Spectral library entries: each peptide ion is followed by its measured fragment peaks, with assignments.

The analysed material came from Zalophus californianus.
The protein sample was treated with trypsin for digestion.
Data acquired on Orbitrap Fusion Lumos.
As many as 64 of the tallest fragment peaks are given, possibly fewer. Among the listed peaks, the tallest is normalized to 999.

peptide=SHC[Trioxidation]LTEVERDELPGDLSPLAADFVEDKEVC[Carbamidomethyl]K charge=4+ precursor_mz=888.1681
[183.15,169]
[201.12,245]
[211.14,136]
[225.10,342] = b2
[229.12,328]
[270.11,506] = int(PGD)
[282.18,145] = int(PLA)
[307.15,301] = y2
[328.19,192]
[376.09,394] = b3
[383.19,167] = int(LPGD)
[407.21,270]
[452.22,178]
[468.25,229] = int(PLAAD)
[470.23,268] = int(PGDLS)
[489.18,218] = b4
[523.26,127]
[530.22,188] = int(ERDE)
[532.27,151]
[561.29,176]
[572.22,184] = b5-H2O
[588.81,128]
[590.23,135] = b5
[601.29,137]
[615.32,162] = int(PLAADF)
[629.29,239]
[643.31,149]
[663.35,198] = y5
[701.26,155] = b6-H2O
[719.27,151] = b6
[730.34,135]
[742.38,196]
[751.39,158]
[758.34,138]
[778.38,175] = y6
[796.42,320]
[810.90,372] = y14²⁺
[854.42,186] = y15²⁺
[859.39,211]
[871.42,172]
[907.43,362] = y7
[909.50,203]
[937.46,128]
[961.45,441]
[972.47,267]
[1006.49,242] = y8
[1045.51,376] = y19²⁺
[1063.52,217]
[1090.50,355]
[1153.56,250] = y9
[1176.61,139]
[1203.58,212]
[1206.68,999]
[1247.64,159]
[1268.59,282] = y10
[1304.63,262]
[1321.70,375]
[1339.63,342] = y11
[1410.66,279] = y12
[1432.71,142]
[1449.74,162]
[1460.64,188] = b12
[1500.69,156]
[1620.80,359] = y14
Est. probability: 90%

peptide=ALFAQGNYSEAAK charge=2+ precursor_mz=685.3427
[120.08,999] = Imm-F
[126.05,106]
[129.07,59]
[129.10,291] = y1-H2O
[130.09,145] = y1-NH3
[136.08,158] = Imm-Y
[147.11,268] = y1
[157.13,478] = a2
[169.10,58]
[173.09,99]
[175.12,202]
[182.13,110]
[183.11,146]
[185.09,82]
[185.13,393] = b2
[185.16,68]
[191.12,199] = int(FA-CO)
[200.10,120] = int(AQ)
[200.14,269] = y2-H2O
[201.12,66] = y2-NH3
[204.09,60]
[204.13,97]
[210.12,63]
[217.08,73] = int(SE)
[218.15,93] = y2
[219.11,191] = int(FA)
[226.12,83]
[228.13,94]
[287.18,126]
[289.19,130] = y3
[294.18,58]
[332.20,333] = b3
[341.22,95]
[347.17,72] = int(FAQ)
[367.20,76]
[403.23,58] = b4
[418.23,90] = y4
[475.22,98] = y9-H2O²⁺
[505.26,215] = y5
[621.29,80]
[627.73,83]
[668.33,167] = y6
[702.38,338]
[782.37,130] = y7
[783.32,129]
[795.32,145]
[815.46,121]
[839.39,730] = y8
[853.49,67]
[924.37,87]
[949.43,60] = y9-H2O
[950.43,349] = y9-NH3
[967.45,274] = y9
[995.39,92]
[1038.49,489] = y10
[1083.60,85]
[1084.59,61]
[1127.54,84]
[1142.47,191]
[1157.41,80]
[1166.68,99]
[1185.56,225] = y11
[1254.44,62]
[1272.44,153]
Est. probability: 99%